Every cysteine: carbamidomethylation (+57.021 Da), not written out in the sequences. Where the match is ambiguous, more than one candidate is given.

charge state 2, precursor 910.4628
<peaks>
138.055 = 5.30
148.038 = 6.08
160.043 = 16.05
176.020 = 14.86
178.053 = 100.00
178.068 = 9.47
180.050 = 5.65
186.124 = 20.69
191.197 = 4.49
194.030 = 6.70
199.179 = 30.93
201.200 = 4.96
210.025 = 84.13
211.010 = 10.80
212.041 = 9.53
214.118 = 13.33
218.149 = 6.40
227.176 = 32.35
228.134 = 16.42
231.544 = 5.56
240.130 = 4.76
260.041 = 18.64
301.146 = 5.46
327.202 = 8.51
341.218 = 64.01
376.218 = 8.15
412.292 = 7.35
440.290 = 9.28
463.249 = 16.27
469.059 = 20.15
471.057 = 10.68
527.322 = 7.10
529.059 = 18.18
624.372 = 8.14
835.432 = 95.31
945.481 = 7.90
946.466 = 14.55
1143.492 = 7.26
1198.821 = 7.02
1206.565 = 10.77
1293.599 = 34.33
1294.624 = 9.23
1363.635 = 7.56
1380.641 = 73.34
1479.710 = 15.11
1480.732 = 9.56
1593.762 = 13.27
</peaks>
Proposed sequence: ILNVSSDQQPFQSSAAK [99%]
Modified residues: none; Theoretical neutral mass: 1818.9112 Da; Mass error: -0.1 ppm; Bonds covered: 9 of 16; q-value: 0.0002; Neutral mass: 1818.911 Da
Interpreted peaks: 186.124 NV-28 internal, 199.179 a2, 214.118 NV internal, 218.149 y2, 227.176 b2, 228.134 LN internal, 327.202 LNV internal, 341.218 b3, 376.218 y4, 412.292 a4, 440.290 b4, 463.249 y5, 527.322 b5, 835.432 y8, 945.481 y9-18, 946.466 y9-17, 1206.565 y11, 1293.599 y12, 1363.635 y13-17, 1380.641 y13, 1479.710 y14, 1593.762 y15

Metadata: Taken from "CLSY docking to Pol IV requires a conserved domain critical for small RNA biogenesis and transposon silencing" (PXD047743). Sample organism: Arabidopsis thaliana. Experimental condition: material: flowers, immunoprecipitated. Proteolysis was carried out with trypsin. Instrument | Q Exactive.